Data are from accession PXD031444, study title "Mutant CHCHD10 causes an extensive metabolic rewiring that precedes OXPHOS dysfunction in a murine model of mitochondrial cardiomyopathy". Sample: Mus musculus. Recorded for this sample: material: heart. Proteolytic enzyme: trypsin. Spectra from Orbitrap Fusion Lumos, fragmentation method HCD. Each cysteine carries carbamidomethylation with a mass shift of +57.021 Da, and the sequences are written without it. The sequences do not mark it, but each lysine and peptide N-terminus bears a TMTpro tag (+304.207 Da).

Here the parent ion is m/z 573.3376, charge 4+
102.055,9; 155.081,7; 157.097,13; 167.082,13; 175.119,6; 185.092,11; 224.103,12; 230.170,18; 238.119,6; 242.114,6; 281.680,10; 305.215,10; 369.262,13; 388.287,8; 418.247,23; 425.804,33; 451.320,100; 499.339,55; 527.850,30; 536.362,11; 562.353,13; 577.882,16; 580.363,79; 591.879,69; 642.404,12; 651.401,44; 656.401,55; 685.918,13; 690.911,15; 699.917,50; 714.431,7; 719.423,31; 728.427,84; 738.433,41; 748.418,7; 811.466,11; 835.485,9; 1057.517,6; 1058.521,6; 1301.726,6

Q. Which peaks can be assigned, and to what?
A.
102.055 imm. E
155.081 GP internal
157.097 PS-CO internal
167.082 PS-H2O internal
185.092 PS internal
224.103 SGP-H2O internal
242.114 SGP internal
281.680 y(2)-H2O++
305.215 tag ion
369.262 b(1)++
418.247 y(5)++
425.804 b(2)++
451.320 y(1)+
499.339 b(3)++
527.850 b(4)++
562.353 y(2)-H2O+
580.363 y(2)+
591.879 b(5)++
651.401 y(3)+
656.401 b(6)++
690.911 b(7)-H2O++
699.917 b(7)++
719.423 b(8)-H2O++
728.427 b(8)++
738.433 y(4)+
811.466 b(10)-H2O++
835.485 y(5)+

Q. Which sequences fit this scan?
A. KLFGQESGPSAEK
P(correct): 0.99
Runners-up: none found

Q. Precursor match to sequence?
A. The deviation from the calculated m/z of 573.3360 is +2.7 ppm.

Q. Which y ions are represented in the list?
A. y1, y2, y3, y4 and y5.

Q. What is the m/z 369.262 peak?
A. m/z 369.262 corresponds to b(1)++, i.e. the first residue (K), charge 2+.